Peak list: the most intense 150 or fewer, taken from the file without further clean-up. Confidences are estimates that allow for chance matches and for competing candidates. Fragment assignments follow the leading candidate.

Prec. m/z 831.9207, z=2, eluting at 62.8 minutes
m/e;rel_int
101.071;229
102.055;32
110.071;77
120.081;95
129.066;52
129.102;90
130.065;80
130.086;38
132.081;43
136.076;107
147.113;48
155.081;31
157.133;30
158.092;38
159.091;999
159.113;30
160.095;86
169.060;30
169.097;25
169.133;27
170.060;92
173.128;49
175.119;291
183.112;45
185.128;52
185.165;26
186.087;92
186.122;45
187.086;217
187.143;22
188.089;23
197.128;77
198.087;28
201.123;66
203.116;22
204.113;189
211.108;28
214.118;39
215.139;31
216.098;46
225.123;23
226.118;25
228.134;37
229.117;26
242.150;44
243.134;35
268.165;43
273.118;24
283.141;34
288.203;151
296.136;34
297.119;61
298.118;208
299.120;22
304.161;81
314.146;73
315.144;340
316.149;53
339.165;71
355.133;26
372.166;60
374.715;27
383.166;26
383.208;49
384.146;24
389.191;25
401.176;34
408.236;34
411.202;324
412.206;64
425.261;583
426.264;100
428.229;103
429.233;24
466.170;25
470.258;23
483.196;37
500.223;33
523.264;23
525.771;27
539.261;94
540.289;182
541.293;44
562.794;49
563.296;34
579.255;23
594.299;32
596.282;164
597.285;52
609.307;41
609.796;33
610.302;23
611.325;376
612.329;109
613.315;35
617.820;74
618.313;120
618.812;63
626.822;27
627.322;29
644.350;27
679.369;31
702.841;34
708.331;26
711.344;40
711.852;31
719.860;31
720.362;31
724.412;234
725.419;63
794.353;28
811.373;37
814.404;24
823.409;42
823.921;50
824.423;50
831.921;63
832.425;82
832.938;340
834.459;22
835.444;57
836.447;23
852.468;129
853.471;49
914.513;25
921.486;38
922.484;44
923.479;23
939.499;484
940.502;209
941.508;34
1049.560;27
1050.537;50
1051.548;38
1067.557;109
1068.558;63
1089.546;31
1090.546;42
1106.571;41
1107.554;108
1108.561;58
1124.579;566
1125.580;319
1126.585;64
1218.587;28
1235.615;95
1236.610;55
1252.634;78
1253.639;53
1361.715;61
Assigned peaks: 101.071 immonium Q, 110.071 immonium H, 157.133 internal IA-CO, 158.092 y1-NH3, 159.091 immonium W, 160.095 immonium W iso1, 175.119 y1, 185.128 internal IA, 186.087 internal QG, 197.128 a2, 198.087 internal QS-H2O, 216.098 internal QS, 225.123 b2, 242.150 internal QI, 273.118 internal GQS, 288.203 y2, 314.146 internal QGQ, 315.144 internal WQ, 316.149 internal WQ iso1, 372.166 internal WQG, 383.208 a3, 401.176 internal QGQS, 408.236 y3-NH3, 411.202 b3, 412.206 b3 iso1, 425.261 y3, 426.264 y3 iso1, 428.229 internal IWQ, 429.233 internal IWQ iso1, 470.258 y8²⁺, 500.223 internal WQGQ, 523.264 y4-NH3, 525.771 y9-NH3²⁺, 539.261 b4, 540.289 y4, 541.293 y4 iso1, 562.794 y10²⁺, 563.296 y10²⁺ iso1, 579.255 b5-NH3, 594.299 y5-NH3, 596.282 b5, 597.285 b5 iso1, 611.325 y5, 612.329 y5 iso1, 617.820 y11-H2O²⁺, 618.313 y11-NH3²⁺, 618.812 y11-NH3²⁺ iso1, 626.822 y11²⁺, 627.322 y11²⁺ iso1, 711.344 y12-NH3²⁺, 711.852 y12-NH3²⁺ iso1, 719.860 y12²⁺, 720.362 y12²⁺ iso1, 724.412 y6, 725.419 y6 iso1, 794.353 b7-NH3, 811.373 b7, 823.409 p-NH3²⁺, 831.921 p²⁺, 832.425 p²⁺ iso1, 834.459 y7-H2O, 835.444 y7-NH3, 836.447 y7-NH3 iso1, 852.468 y7, 853.471 y7 iso1, 921.486 y8-H2O, 922.484 y8-H2O iso1, 923.479 y8-H2O iso2, 939.499 y8, 940.502 y8 iso1, 941.508 y8 iso2, 1050.537 y9-NH3, 1051.548 y9-NH3 iso1, 1067.557 y9, 1068.558 y9 iso1, 1106.571 y10-H2O, 1107.554 y10-NH3, 1108.561 y10-NH3 iso1, 1124.579 y10, 1125.580 y10 iso1, 1126.585 y10 iso2, 1235.615 y11-NH3, 1236.610 y11-NH3 iso1, 1252.634 y11, 1253.639 y11 iso1
Rank 1: (pyro)-QIWQGQSQIADHLR 99%
Modified residues: cyclisation to pyroglutamate on the N-terminus | Chemical formula: C73H111N23O22 | Monoisotopic mass: 1661.8274 Da | Error: -0.3 ppm | Share of listed intensity explained: 73% | Cleavages seen: 12 of 13 | Protein match: Ergic53, isoform A (ergic53, Q9V3A8) | Residues: 321-334 | Organism: Drosophila melanogaster | Residues whose order the peaks leave open: Q1-I2

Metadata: Sample organism: Drosophila melanogaster. The proteins were cleaved with trypsin. Fragment spectra were generated by HCD and measured on Q Exactive.